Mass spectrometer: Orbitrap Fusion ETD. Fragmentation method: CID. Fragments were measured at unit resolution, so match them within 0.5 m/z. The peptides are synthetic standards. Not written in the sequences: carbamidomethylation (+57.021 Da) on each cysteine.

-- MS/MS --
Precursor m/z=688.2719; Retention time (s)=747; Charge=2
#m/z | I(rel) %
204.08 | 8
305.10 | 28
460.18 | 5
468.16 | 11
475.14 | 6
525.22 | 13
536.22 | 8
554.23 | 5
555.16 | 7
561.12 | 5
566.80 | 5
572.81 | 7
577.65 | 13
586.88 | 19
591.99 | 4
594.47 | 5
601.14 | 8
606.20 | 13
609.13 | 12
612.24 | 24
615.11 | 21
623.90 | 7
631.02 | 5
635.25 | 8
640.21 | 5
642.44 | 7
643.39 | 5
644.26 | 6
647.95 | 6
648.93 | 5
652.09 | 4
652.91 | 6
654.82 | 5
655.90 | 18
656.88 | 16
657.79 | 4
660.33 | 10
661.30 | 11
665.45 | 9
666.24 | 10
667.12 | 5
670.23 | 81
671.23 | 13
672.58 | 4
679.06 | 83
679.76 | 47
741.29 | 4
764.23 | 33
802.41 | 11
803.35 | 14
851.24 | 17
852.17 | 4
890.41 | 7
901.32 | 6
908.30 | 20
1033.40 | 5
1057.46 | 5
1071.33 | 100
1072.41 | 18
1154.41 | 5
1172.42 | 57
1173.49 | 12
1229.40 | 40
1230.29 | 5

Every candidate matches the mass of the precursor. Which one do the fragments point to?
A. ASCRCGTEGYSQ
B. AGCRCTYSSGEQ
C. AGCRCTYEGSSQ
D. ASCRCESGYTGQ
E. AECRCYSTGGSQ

Option D: ASCRCESGYTGQ. Matching b and y ions: 9 for A, 5 for B, 5 for C, 21 for D and 4 for E.

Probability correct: 99%
Fragment assignments: y2+ +GQ = 204.08 | y3+ +T = 305.10 | y4+ +Y = 468.16 | y5+ +G = 525.22 | y6+ +S = 612.24 | y7+ +E = 741.29 | y8+ +C = 901.32 | y9+ +R = 1057.46 | y10++ +C = 609.13 | y11++ +S = 652.91 | b4+ = 475.14 | b5+ +C = 635.25 | b6+ +E = 764.23 | b7+ +S = 851.24 | b8+ +G = 908.30 | b9+ +Y = 1071.33 | b10+ +T = 1172.42 | b10++ = 586.88 | b11+ +G = 1229.40 | b11++ = 615.11 | b8-H2O+ = 890.41 | b10-H2O+ = 1154.41 | precursor-H2O++ = 679.06 | b7+ isotope = 852.17 | b9+ isotope = 1072.41 | b10+ isotope = 1173.49 | b11+ isotope = 1230.29